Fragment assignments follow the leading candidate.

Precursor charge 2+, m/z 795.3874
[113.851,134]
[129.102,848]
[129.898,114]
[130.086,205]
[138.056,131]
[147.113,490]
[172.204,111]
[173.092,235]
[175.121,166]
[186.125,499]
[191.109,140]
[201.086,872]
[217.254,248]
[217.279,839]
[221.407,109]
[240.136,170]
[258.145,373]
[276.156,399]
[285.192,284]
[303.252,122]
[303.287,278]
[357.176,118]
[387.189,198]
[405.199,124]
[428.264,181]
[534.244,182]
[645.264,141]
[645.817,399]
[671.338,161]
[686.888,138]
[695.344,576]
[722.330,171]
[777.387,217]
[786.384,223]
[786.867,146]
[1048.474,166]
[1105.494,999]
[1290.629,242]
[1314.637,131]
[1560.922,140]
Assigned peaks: 147.113 [y1] | 276.156 [y2] | 405.199 [y3] | 534.244 [y4] | 1048.474 [y8] | 1105.494 [y9] | 1290.629 [y11] | 645.817 [y11^2] | 695.344 [y12^2] | 201.086 [b2] | 357.176 [b4] | 671.338 [b7] | 1314.637 [b12] | 722.330 [b13^2] | 129.102 [y1-H2O] | 130.086 [y1-NH3] | 258.145 [y2-H2O] | 387.189 [y3-H2O] | 645.264 [y5-H2O] | 173.092 [a2] | 786.384 [precursor-H2O^2] | 786.867 [precursor-NH3^2] | 186.125 [int GK] | 285.192 [int VGK]
Matches: {"AEVGKGEQKEEEEK": "high"}
Modifications: none; Precursor mass error: +1.4 ppm; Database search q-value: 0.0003; Measured neutral mass: 1588.760 Da; Residues whose order the peaks leave open: A1-E2, Q8-E10

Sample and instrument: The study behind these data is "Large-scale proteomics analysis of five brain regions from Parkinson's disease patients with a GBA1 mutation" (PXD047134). The material is from Homo sapiens. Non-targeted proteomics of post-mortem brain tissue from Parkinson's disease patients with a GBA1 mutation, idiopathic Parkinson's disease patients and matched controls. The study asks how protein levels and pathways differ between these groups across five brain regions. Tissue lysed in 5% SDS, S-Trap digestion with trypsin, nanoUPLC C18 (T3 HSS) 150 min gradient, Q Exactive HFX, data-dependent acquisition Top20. The sample: material: brain tissue; clinical group: control. Protein cleavage by trypsin. The experiment used HCD for fragmentation.